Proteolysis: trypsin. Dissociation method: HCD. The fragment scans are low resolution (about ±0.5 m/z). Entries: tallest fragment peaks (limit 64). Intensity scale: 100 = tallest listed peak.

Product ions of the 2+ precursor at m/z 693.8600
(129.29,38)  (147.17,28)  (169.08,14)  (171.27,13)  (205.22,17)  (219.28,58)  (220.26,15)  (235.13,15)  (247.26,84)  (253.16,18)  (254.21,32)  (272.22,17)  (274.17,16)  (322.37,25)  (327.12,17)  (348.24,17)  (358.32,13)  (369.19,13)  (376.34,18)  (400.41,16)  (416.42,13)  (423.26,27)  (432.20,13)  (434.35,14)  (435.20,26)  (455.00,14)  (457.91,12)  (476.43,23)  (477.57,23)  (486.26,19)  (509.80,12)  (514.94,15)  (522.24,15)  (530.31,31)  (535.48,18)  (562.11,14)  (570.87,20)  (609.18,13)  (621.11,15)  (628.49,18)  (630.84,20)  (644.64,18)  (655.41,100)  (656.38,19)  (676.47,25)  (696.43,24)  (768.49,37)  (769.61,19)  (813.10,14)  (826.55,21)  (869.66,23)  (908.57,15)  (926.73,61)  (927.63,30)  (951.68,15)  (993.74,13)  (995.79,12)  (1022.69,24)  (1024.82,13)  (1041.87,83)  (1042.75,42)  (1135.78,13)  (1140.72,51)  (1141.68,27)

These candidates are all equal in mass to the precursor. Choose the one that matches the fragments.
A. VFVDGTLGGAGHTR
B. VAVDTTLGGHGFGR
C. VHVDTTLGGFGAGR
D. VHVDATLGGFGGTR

Selected: A, VFVDGTLGGAGHTR.

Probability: 99%
Assignments: a2 (219.28) | b2 (247.26) | y13++ (644.64) | y7 (655.41) | y7 iso1 (656.38) | y8 (768.49) | y8 iso1 (769.61) | y9 (869.66) | y10-H2O (908.57) | y10 (926.73) | y10 iso1 (927.63) | y11 (1041.87) | y11 iso1 (1042.75) | y12 (1140.72) | y12 iso1 (1141.68)